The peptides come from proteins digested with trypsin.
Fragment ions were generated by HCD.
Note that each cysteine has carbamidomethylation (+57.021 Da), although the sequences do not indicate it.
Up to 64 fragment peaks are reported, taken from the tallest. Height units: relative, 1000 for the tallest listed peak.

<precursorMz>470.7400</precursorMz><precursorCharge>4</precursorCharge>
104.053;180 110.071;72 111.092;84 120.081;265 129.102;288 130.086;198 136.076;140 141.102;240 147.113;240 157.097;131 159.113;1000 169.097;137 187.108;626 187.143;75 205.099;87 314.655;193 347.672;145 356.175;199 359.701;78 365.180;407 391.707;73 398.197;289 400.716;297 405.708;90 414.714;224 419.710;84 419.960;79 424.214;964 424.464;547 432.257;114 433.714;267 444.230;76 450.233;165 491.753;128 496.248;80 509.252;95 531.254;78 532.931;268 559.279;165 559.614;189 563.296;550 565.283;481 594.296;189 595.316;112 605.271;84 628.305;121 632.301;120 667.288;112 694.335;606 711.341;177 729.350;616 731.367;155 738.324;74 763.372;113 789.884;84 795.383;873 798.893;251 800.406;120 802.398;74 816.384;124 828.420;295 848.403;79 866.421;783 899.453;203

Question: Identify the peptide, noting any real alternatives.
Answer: VSPATRSDTVATMMREK
Match confidence: 0.99

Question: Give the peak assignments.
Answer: imm. M 104.053; y(1)-H2O+ 129.102; y(1)-NH3+ 130.086; y(1)+ 147.113; a(2)+ 159.113; b(2)-H2O+ 169.097; b(2)+ 187.108; y(5)++ 347.672; y(6)++ 398.197; y(15)++++ 424.214; y(15)++++ 13C 424.464; y(3)+ 432.257; y(7)++ 433.714; y(13)+++ 509.252; y(14)+++ 532.931; y(4)+ 563.296; y(15)+++ 565.283; y(16)+++ 594.296; b(6)-NH3+ 595.316; PATRSD internal 628.305; y(5)+ 694.335; y(13)++ 763.372; y(14)-H2O++ 789.884; y(6)+ 795.383; y(14)++ 798.893; y(7)-H2O+ 848.403; y(7)+ 866.421